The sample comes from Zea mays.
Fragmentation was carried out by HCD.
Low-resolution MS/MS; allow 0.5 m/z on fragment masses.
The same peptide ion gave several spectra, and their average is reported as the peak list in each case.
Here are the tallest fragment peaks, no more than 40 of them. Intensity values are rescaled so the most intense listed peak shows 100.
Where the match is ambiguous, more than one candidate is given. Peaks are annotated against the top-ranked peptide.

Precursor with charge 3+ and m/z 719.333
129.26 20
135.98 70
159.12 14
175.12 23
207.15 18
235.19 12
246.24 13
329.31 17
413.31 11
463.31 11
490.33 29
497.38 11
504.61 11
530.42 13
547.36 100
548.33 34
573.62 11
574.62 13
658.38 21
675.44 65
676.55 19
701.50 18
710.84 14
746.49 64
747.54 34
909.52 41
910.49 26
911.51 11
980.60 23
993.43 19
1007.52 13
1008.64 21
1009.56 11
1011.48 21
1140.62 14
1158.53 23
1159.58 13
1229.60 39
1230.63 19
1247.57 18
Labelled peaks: 135.98 = imm(Y), 159.12 = a2, 175.12 = y1, 246.24 = y2, 490.33 = y4, 530.42 = y5-NH3, 547.36 = y5, 548.33 = y5 isotope, 658.38 = y6-NH3, 675.44 = y6, 676.55 = y6 isotope, 746.49 = y7, 747.54 = y7 isotope, 909.52 = y8, 910.49 = y8 isotope, 980.60 = y9, 1011.48 = b10-H2O, 1158.53 = b11-H2O, 1159.58 = b11-H2O isotope, 1229.60 = b12-H2O, 1230.63 = b12-H2O isotope, 1247.57 = b12
Top candidate: EGGGPTYHETFAYAQGPFAR (confidence 0.90)
Mods: none
Elemental formula: C98H134N26O30
Theoretical neutral mass: 2154.9759 Da
Bonds covered: 8 of 19
Order not fixed by the main ion series: E1-F11, P17-F18